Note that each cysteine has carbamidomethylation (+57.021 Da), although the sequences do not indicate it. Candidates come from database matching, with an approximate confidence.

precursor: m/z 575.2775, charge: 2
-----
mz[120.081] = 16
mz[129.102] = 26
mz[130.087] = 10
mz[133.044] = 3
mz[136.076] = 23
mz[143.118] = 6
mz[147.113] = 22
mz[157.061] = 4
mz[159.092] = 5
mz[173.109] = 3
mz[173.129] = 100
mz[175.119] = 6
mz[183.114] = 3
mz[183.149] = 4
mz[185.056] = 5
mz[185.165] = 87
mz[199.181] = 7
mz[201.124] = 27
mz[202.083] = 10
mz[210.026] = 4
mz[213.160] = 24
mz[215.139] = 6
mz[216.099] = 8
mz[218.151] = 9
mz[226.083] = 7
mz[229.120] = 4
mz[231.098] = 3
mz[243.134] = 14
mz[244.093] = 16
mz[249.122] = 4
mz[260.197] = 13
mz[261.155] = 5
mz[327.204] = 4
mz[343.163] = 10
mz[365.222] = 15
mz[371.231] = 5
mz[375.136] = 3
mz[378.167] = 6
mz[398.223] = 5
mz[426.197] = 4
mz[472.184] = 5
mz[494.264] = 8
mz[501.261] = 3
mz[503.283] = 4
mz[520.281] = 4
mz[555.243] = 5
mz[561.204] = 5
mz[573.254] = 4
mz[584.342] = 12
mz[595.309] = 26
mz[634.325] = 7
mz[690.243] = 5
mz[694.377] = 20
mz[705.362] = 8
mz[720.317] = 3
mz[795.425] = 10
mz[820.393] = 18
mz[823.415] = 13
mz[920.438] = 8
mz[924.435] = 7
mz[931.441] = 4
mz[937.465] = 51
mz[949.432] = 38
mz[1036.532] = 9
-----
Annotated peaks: 147.113 [y1 +K], 260.197 [y2 +I], 503.283 [y4 +NE], 705.362 [y6 +MA], 820.393 [y7 +D], 949.432 [y8 +E], 201.124 [b2 +SI], 129.102 [y1-H2O], 130.087 [y1-NH3], 371.231 [y3-H2O], 183.114 [b2-H2O], 173.129 [a2]
Peptide: SIEDMANEIK [firm, 98%]
Theoretical neutral mass: 1148.5383 Da
Precursor mass error: +1.8 ppm
Intensity explained: 34%
Bond coverage: 6 of 9
Precursor neutral mass: 1148.540 Da
Order not shown by the fragments: S1-I2, M5-A6, N7-E8

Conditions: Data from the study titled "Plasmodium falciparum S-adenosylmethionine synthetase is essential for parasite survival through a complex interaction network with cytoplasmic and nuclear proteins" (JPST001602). Sample details: organism: Plasmodium falciparum; strain: NF54; extract: streptavidin pull-down of biotinylated proteins; method: nanoLC-MS/MS Orbitrap Exploris 480 DDA positive mode. Cleaved with trypsin. MS/MS fragmentation: HCD.